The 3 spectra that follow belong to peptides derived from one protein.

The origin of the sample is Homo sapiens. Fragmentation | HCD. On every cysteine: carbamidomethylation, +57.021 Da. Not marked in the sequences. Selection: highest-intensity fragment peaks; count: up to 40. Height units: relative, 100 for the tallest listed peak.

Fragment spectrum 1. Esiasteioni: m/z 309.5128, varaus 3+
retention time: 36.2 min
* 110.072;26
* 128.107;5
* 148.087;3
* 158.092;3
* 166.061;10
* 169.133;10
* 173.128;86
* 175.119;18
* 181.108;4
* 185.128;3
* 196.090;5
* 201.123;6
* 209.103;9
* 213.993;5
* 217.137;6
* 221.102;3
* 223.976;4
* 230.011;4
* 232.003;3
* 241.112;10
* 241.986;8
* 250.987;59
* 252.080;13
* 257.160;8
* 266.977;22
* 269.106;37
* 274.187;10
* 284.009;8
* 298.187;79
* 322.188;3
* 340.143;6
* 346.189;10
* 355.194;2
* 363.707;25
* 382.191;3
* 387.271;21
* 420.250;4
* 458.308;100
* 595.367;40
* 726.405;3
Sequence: SLMHAIVR - 0.99
Explained peaks:
| m/z | ion |
|---|---|
| 175.119 | y1 |
| 274.187 | y2 |
| 387.271 | y3 |
| 458.308 | y4 |
| 595.367 | y5 |
| 298.187 | y5 2+ |
| 726.405 | y6 |
| 363.707 | y6 2+ |
| 420.250 | y7 2+ |
| 201.123 | b2 |
| 158.092 | y1-NH3 |
| 257.160 | y2-NH3 |
| 355.194 | y6-NH3 2+ |
| 173.128 | a2 |
| 181.108 | int(HA-CO) |
| 185.128 | int(AI) |
| 209.103 | int(HA) |
| 241.112 | int(MH-CO) |
| 269.106 | int(MH) |
| 322.188 | int(HAI) |
| 340.143 | int(MHA) |
| 382.191 | int(LMH) |
| 110.072 | imm. H |

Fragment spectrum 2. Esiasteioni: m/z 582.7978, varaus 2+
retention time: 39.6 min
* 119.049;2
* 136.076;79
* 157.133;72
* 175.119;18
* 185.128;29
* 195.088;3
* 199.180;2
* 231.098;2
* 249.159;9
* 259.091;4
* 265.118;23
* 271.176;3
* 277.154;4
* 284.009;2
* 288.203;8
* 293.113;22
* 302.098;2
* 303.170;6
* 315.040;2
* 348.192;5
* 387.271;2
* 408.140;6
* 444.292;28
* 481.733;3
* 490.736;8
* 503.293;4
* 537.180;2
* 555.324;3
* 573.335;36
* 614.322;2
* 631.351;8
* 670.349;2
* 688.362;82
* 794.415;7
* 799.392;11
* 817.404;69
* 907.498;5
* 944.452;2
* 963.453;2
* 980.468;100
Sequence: ALYEDEGVIR - 0.99
Explained peaks:
| m/z | ion |
|---|---|
| 175.119 | y1 |
| 288.203 | y2 |
| 387.271 | y3 |
| 444.292 | y4 |
| 573.335 | y5 |
| 688.362 | y6 |
| 817.404 | y7 |
| 980.468 | y8 |
| 490.736 | y8 2+ |
| 185.128 | b2 |
| 348.192 | b3 |
| 271.176 | y2-NH3 |
| 555.324 | y5-H2O |
| 670.349 | y6-H2O |
| 799.392 | y7-H2O |
| 481.733 | y8-H2O 2+ |
| 157.133 | a2 |
| 249.159 | int(LY-CO) |
| 265.118 | int(YE-CO) |
| 277.154 | int(LY) |
| 293.113 | int(YE) |
| 302.098 | int(DEG) |
| 408.140 | int(YED) |
| 537.180 | int(YEDE) |
| 136.076 | imm. Y |

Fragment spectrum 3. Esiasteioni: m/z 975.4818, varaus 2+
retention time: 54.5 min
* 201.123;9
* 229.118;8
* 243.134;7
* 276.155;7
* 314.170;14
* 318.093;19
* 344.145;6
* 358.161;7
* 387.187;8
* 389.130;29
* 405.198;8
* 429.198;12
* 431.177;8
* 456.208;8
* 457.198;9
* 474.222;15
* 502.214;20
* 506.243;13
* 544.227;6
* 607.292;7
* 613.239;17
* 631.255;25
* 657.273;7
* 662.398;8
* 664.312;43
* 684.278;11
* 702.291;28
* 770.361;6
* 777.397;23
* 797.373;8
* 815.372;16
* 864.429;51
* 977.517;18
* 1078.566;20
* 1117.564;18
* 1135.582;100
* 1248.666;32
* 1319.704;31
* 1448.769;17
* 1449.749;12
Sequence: ASDDLEALGTLSLGTTEEK - 0.99
Explained peaks:
| m/z | ion |
|---|---|
| 276.155 | y2 |
| 405.198 | y3 |
| 506.243 | y4 |
| 607.292 | y5 |
| 664.312 | y6 |
| 777.397 | y7 |
| 864.429 | y8 |
| 977.517 | y9 |
| 1078.566 | y10 |
| 1135.582 | y11 |
| 1248.666 | y12 |
| 1319.704 | y13 |
| 389.130 | b4 |
| 502.214 | b5 |
| 631.255 | b6 |
| 702.291 | b7 |
| 815.372 | b8 |
| 387.187 | y3-H2O |
| 1117.564 | y11-H2O |
| 613.239 | b6-H2O |
| 684.278 | b7-H2O |
| 797.373 | b8-H2O |
| 474.222 | a5 |
| 201.123 | int(LS) |
| 229.118 | int(DL) |
| 243.134 | int(LE) |
| 314.170 | int(LEA) |
| 318.093 | int(SDD) |
| 344.145 | int(DDL) |
| 358.161 | int(DLE) |
| 429.198 | int(DLEA) |
| 431.177 | int(SDDL) |

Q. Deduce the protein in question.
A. NCK-interacting protein with SH3 domain (NCKIPSD, Q9NZQ3).

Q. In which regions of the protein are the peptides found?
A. ASDDLEALGTLSLGTTEEK (283-301), ALYEDEGVIR (402-411), SLMHAIVR (662-669).

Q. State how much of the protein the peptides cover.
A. They cover 5% of the protein, 37 of its 722 residues.